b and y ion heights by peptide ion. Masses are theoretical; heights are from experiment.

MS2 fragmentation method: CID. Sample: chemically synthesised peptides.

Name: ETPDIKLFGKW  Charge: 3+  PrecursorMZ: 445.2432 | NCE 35
```
167.100, 1 = y(2)^2
195.610, 1 = y(3)^2
205.097, 3 = y(1)
231.098, 3 = b(2)
269.145, 4 = y(4)^2
325.687, 5 = y(5)^2
328.150, 1 = b(3)
342.682, 1 = b(6)^2
389.734, 100 = y(6)^2
390.214, 65 = y(3)
399.224, 2 = b(7)^2
443.177, 1 = b(4)
446.276, 1 = y(7)^2
472.758, 1 = b(8)^2
501.269, 1 = b(9)^2
503.790, 13 = y(8)^2
537.282, 13 = y(4)
552.316, 40 = y(9)^2
556.261, 1 = b(5)
565.316, 1 = b(10)^2
650.366, 4 = y(5)
684.356, 3 = b(6)
778.461, 1 = y(6)
797.440, 1 = b(7)
891.545, 1 = y(7)
```

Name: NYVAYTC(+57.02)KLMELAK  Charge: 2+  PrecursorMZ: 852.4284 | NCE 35
```
278.114, 10 = b(2)
331.234, 14 = y(3)
377.182, 36 = b(3)
448.219, 18 = b(4)
460.277, 8 = y(4)
547.291, 6 = y(9)^2
557.273, 9 = b(9)^2
591.317, 18 = y(5)
611.282, 10 = b(5)
628.823, 17 = y(10)^2
664.341, 59 = y(11)^2
687.315, 16 = b(11)^2
704.401, 23 = y(6)
712.330, 15 = b(6)
713.875, 100 = y(12)^2
779.376, 10 = b(13)^2
795.407, 21 = y(13)^2
832.496, 17 = y(7)
872.361, 4 = b(7)
992.527, 32 = y(8)
1000.456, 5 = b(8)
1093.574, 69 = y(9)
1113.540, 11 = b(9)
1244.580, 14 = b(10)
1256.638, 69 = y(10)
1327.675, 85 = y(11)
1373.623, 27 = b(11)
1426.743, 18 = y(12)
1486.707, 17 = b(12)
1557.744, 17 = b(13)
```

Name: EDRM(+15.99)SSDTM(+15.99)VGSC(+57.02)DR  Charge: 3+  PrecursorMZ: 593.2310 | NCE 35
```
175.119, 5 = y(1)
201.093, 1 = b(3)^2
245.077, 3 = b(2)
269.108, 1 = y(4)^2
290.146, 5 = y(2)
297.619, 2 = y(5)^2
318.126, 1 = b(5)^2
347.153, 17 = y(6)^2
361.642, 1 = b(6)^2
401.178, 3 = b(3)
419.156, 3 = b(7)^2
420.671, 16 = y(7)^2
450.177, 18 = y(3)
469.680, 13 = b(8)^2
471.194, 29 = y(8)^2
528.708, 16 = y(9)^2
537.209, 62 = y(4)
543.197, 81 = b(9)^2
548.213, 10 = b(4)
572.224, 100 = y(10)^2
592.732, 1 = b(10)^2
594.230, 2 = y(5)
615.740, 1 = y(11)^2
621.242, 14 = b(11)^2
635.245, 4 = b(5)
664.758, 10 = b(12)^2
689.258, 4 = y(12)^2
693.298, 82 = y(6)
722.277, 6 = b(6)
744.774, 4 = b(13)^2
767.308, 7 = y(13)^2
824.822, 4 = y(14)^2
837.304, 18 = b(7)
840.334, 11 = y(7)
938.352, 11 = b(8)
941.382, 4 = y(8)
1056.408, 6 = y(9)
1085.387, 10 = b(9)
1184.456, 1 = b(10)
1241.477, 1 = b(11)
```

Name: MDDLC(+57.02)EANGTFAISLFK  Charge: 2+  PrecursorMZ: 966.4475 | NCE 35
```
294.181, 10 = y(2)
362.102, 16 = b(3)
407.265, 10 = y(3)
475.186, 13 = b(4)
492.282, 2 = y(9)^2
494.297, 100 = y(4)
549.303, 4 = y(10)^2
607.381, 29 = y(5)
635.216, 16 = b(5)
649.343, 5 = y(12)^2
678.419, 33 = y(6)
729.358, 5 = y(13)^2
764.259, 20 = b(6)
825.487, 29 = y(7)
835.296, 29 = b(7)
843.414, 12 = y(15)^2
926.535, 19 = y(8)
949.339, 49 = b(8)
983.556, 60 = y(9)
1006.360, 4 = b(9)
1097.599, 71 = y(10)
1107.408, 7 = b(10)
1168.636, 57 = y(11)
1254.477, 11 = b(11)
1297.679, 37 = y(12)
1325.514, 6 = b(12)
1438.598, 29 = b(13)
1457.709, 32 = y(13)
1525.630, 3 = b(14)
1570.793, 1 = y(14)
1638.714, 8 = b(15)
1685.820, 2 = y(15)
1785.782, 12 = b(16)
1800.847, 1 = y(16)
```

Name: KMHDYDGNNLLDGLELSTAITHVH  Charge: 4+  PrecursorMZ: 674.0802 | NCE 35
```
199.104, 1 = b(3)^2
225.769, 1 = b(5)^3
247.130, 1 = y(4)^2
255.145, 2 = y(2)
256.618, 1 = b(4)^2
260.143, 1 = b(2)
260.145, 1 = y(7)^3
283.118, 1 = b(7)^3
289.156, 1 = y(8)^3
321.133, 1 = b(8)^3
326.850, 1 = y(9)^3
338.150, 2 = b(5)^2
339.190, 2 = y(6)^2
369.865, 1 = y(10)^3
389.714, 2 = y(7)^2
392.204, 3 = y(3)
395.663, 2 = b(6)^2
396.842, 2 = b(10)^3
397.202, 2 = b(3)
407.559, 1 = y(11)^3
424.174, 1 = b(7)^2
426.566, 1 = y(12)^3
433.230, 3 = y(8)^2
434.536, 2 = b(11)^3
481.195, 3 = b(8)^2
489.772, 3 = y(9)^2
491.886, 2 = b(13)^3
493.252, 10 = y(4)
512.229, 4 = b(4)
529.580, 10 = b(14)^3
538.217, 27 = b(9)^2
540.298, 2 = y(15)^3
554.293, 4 = y(10)^2
572.595, 14 = b(15)^3
578.312, 6 = y(16)^3
594.759, 68 = b(10)^2
606.336, 9 = y(5)
610.289, 6 = b(16)^3
616.327, 2 = y(17)^3
635.334, 3 = y(18)^3
639.300, 19 = b(17)^3
639.346, 19 = y(12)^2
651.301, 29 = b(11)^2
677.373, 1 = y(6)
696.859, 40 = y(13)^2
708.814, 8 = b(12)^2
734.356, 1 = b(20)^3
737.325, 6 = b(13)^2
753.402, 100 = y(14)^2
766.373, 3 = y(21)^3
778.421, 8 = y(7)
790.319, 4 = b(6)
793.867, 4 = b(14)^2
809.944, 18 = y(15)^2
812.059, 4 = y(22)^3
846.748, 1 = b(23)^3
847.340, 4 = b(7)
855.739, 6 = y(23)^3
858.388, 18 = b(15)^2
865.453, 8 = y(8)
866.965, 11 = y(16)^2
914.930, 5 = b(16)^2
923.987, 5 = y(17)^2
952.497, 2 = y(18)^2
958.446, 1 = b(17)^2
961.383, 2 = b(8)
978.537, 3 = y(9)
1008.970, 1 = b(18)^2
1010.011, 4 = y(19)^2
1044.489, 4 = b(19)^2
1075.426, 4 = b(9)
1091.542, 1 = y(20)^2
1107.579, 1 = y(10)
1149.056, 1 = y(21)^2
1151.555, 1 = b(21)^2
1188.510, 1 = b(10)
1217.585, 1 = y(22)^2
1220.663, 1 = y(11)
1269.618, 1 = b(23)^2
1277.685, 1 = y(12)
1301.594, 1 = b(11)
1392.712, 1 = y(13)
1416.621, 1 = b(12)
```